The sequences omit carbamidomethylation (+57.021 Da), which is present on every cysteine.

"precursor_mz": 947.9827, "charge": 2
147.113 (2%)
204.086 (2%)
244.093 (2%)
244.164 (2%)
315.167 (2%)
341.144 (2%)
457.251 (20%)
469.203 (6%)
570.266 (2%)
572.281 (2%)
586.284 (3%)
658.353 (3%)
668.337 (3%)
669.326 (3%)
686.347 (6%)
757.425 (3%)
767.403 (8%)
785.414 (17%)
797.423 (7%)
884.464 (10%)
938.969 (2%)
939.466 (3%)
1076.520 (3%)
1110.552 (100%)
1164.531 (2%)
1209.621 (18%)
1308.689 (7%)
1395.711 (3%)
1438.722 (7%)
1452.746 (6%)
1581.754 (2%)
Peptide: AKDQGSVVPESPKDQGPR - 0.99
Modifications: none
Formula: C79H131N25O29
Calculated mass: 1893.9545 Da
Precursor mass error: -1.9 ppm
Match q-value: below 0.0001
Observed mass: 1893.951 Da
Peak identities:
457.251  y4
572.281  y5
797.423  y7
884.464  y8
1110.552  y10
1209.621  y11
1308.689  y12
1395.711  y13
1452.746  y14
315.167  b3
686.347  b7
785.414  b8
1438.722  b14
668.337  b7-H2O
669.326  b7-NH3
767.403  b8-H2O
658.353  a7
757.425  a8
938.969  precursor-H2O++
939.466  precursor-NH3++
244.093  internal DQ

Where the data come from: The study covers Macaca mulatta and Rattus norvegicus. The sample: material: dorsolateral prefrontal cortex; time: 19.5 years of age; age group: aged, low tau phosphorylation; extract: heat-stable fraction, total lysate (unenriched). Protease: trypsin. Mass spectrometer used: Q Exactive.